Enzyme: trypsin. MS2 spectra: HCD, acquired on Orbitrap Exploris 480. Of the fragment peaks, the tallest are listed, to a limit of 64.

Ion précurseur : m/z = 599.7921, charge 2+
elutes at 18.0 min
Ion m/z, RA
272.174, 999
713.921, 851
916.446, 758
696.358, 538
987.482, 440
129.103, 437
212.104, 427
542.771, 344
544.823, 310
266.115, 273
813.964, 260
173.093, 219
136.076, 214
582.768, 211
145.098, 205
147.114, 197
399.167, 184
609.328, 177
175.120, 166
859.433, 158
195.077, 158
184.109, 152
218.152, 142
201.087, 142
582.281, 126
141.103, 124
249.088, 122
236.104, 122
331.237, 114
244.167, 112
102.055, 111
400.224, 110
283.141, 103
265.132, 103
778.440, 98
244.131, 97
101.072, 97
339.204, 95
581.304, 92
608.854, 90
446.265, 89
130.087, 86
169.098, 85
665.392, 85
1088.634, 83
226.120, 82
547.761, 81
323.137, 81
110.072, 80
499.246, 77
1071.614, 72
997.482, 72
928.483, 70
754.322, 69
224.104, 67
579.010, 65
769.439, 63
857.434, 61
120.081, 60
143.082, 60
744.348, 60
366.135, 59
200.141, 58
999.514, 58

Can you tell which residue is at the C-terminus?
Residue: lysine (K).

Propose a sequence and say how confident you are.
NPAGYSYDLAK
P(correct): 99%

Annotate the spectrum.
916.446 y8; 696.358 y6; 987.482 y9; 129.103 y1-18; 212.104 b2; 542.771 y10^2; 266.115 b3-17; 136.076 Imm-Y; 147.114 y1; 609.328 y5; 859.433 y7; 195.077 b2-17; 184.109 a2; 218.152 y2; 331.237 y3; 283.141 b3; 265.132 b3-18; 446.265 y4; 130.087 y1-17; 226.120 PAG internal; 323.137 b4-17; 200.141 y2-18

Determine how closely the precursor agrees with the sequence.
Taking 599.7906 as the calculated m/z, the error equals +2.5 ppm.

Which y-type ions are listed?
y1, y2, y3, y4, y5, y6, y7, y8, y9 and y10.